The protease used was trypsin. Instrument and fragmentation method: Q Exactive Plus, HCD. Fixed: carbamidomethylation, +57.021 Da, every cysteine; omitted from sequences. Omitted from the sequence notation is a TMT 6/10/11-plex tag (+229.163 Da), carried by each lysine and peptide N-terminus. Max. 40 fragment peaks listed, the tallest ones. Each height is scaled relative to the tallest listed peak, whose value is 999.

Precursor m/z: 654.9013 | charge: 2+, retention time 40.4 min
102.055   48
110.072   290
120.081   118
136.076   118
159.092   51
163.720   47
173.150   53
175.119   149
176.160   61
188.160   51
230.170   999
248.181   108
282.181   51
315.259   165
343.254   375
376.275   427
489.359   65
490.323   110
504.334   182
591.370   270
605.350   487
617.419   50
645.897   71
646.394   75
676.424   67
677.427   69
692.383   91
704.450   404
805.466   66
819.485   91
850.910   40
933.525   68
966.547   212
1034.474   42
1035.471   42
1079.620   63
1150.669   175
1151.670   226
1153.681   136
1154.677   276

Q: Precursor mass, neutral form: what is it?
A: M = (m/z − 1.00728) × 2 = 1307.788 Da.

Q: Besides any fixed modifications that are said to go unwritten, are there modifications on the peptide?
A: No, nothing to report.

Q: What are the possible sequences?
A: LFDSIQK 99%

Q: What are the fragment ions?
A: whole tag (230.170) | b3 (605.350) | y1 (376.275) | y4 (704.450) | b1 (343.254) | y6 (966.547) | y2 (504.334) | a1 (315.259) | imm F (120.081) | b2 (490.323) | b4 (692.383) | y5 (819.485) | precursor-NH3^2+ (646.394) | precursor-H2O^2+ (645.897) | b6 (933.525) | b5 (805.466) | y3 (617.419)

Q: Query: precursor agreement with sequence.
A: The calculated value is m/z 654.9000, and the resulting error is +2.0 ppm.

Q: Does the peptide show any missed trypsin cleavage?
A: There are none.